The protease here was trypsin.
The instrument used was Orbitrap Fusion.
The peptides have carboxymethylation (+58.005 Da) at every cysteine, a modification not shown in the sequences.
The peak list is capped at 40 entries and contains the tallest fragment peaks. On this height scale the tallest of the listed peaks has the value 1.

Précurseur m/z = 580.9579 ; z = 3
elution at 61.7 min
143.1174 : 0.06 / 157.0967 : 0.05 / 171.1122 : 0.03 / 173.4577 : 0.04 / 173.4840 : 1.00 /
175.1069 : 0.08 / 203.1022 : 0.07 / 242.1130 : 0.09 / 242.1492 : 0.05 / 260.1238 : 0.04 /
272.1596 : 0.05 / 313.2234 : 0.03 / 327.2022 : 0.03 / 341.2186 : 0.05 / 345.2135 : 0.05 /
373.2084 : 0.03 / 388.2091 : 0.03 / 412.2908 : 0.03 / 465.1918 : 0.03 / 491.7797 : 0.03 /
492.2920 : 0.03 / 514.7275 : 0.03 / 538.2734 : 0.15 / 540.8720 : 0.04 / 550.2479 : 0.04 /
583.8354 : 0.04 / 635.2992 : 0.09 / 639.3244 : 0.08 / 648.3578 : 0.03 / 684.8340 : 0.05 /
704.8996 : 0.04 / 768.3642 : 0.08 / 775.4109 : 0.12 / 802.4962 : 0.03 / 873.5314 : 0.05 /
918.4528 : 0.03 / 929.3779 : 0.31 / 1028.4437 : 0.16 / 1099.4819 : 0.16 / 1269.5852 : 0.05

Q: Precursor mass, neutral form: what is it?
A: Subtract 1.00728 from the m/z and multiply the result by 3: 1739.852 Da.

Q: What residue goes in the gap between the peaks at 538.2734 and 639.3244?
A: The residue matching the gap of 101.0510 is threonine (T), residue mass 101.0477.

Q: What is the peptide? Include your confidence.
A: TTGLVGLAVCETPHER
Confidence: 99%
Could also be: n/a

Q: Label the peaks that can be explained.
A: 929.3779: y_7+, 1028.4437: y_8+, 1099.4819: y_9+, 538.2734: y_4+, 635.2992: y_11++, 242.1130: b_3-H2O+, 639.3244: y_5+, 768.3642: y_6+, 175.1069: a_2+, 203.1022: b_2+, 143.1174: int(GL-CO), 242.1492: int(GLA), 341.2186: int(VGLA), 157.0967: int(VG), 272.1596: int(TGL), 684.8340: y_12++, 1269.5852: y_11+, 345.2135: a_4+, 550.2479: y_9++, 260.1238: b_3+, 171.1122: int(GL), 373.2084: b_4+, 514.7275: y_8++, 465.1918: y_7++, 327.2022: int(GLVG)

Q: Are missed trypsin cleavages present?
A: No missed sites.